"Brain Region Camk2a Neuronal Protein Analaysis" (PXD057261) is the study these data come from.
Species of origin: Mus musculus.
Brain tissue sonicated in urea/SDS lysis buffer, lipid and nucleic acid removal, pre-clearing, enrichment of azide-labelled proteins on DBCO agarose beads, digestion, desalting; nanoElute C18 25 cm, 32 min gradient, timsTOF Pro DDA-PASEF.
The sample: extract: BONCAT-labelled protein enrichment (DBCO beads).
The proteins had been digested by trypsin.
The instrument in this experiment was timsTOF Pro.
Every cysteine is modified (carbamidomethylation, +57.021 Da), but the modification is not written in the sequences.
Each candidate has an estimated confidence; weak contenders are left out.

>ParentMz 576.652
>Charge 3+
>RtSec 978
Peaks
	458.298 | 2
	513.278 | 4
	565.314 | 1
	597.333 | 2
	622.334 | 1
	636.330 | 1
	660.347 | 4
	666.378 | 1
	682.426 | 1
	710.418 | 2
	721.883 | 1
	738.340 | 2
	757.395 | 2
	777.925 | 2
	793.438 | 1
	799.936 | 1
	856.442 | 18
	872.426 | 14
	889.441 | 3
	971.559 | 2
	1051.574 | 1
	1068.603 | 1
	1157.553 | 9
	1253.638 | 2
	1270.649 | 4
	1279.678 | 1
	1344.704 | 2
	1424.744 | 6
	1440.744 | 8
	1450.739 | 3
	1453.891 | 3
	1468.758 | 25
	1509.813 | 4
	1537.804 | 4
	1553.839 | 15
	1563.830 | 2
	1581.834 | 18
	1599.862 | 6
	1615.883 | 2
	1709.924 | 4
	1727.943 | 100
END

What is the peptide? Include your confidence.
1. LRNEFPDERIPTLK [high, 99%]

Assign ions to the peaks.
1727.943 (precursor) | 1468.758 (b12) | 1581.834 (b13) | 1553.839 (a13) | 872.426 (b7) | 1157.553 (b9) | 1440.744 (y12-H2O) | 1270.649 (b10) | 513.278 (b4) | 660.347 (b5) | 1450.739 (b12-H2O) | 757.395 (b6) | 1253.638 (b10-NH3) | 1563.830 (b13-H2O) | 971.559 (y8) | 1344.704 (y11) | 458.298 (y4) | 1051.574 (y9-NH3) | 1068.603 (y9)